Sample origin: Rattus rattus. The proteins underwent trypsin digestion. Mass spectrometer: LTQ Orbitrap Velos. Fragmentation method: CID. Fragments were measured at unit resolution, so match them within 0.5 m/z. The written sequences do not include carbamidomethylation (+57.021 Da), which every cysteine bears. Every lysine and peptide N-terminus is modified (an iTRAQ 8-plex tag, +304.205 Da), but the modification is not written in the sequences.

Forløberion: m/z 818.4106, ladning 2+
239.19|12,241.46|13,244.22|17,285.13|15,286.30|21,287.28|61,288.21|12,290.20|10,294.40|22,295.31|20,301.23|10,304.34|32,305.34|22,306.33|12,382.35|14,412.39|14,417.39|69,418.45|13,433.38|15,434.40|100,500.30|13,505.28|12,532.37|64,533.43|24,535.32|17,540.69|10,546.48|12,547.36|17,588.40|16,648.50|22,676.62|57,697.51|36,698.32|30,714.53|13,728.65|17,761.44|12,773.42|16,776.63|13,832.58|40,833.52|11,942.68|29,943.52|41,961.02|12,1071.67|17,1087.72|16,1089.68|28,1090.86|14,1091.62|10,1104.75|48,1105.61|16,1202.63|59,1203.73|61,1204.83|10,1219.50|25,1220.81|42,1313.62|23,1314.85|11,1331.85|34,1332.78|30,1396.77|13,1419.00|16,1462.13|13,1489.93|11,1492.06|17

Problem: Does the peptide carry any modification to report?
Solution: No, there is none to report.

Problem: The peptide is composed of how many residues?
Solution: It has 11 residues.

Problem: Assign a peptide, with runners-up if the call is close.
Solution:
* ELEQANDDLER [99%]

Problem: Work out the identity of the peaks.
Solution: 304.34 = y2; 417.39 = y3; 532.37 = y4; 761.44 = y6; 832.58 = y7; 1089.68 = y9; 1202.63 = y10; 434.40 = b1; 547.36 = b2; 676.62 = b3; 1104.75 = b7; 286.30 = y2-H2O; 287.28 = y2-NH3; 1071.67 = y9-H2O; 1087.72 = b7-NH3; 648.50 = a3; 776.63 = a4; 418.45 = y3 13C; 533.43 = y4 13C; 833.52 = y7 13C; 1090.86 = y9 13C; 1105.61 = b7 13C

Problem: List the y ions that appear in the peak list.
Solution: y2, y3, y4, y6, y7, y9 and y10.

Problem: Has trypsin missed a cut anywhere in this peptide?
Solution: Missed cleavages: none.

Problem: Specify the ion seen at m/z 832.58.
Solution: The peak at m/z 832.58 is y7: the last 7 residues (ANDDLER), charge 1+.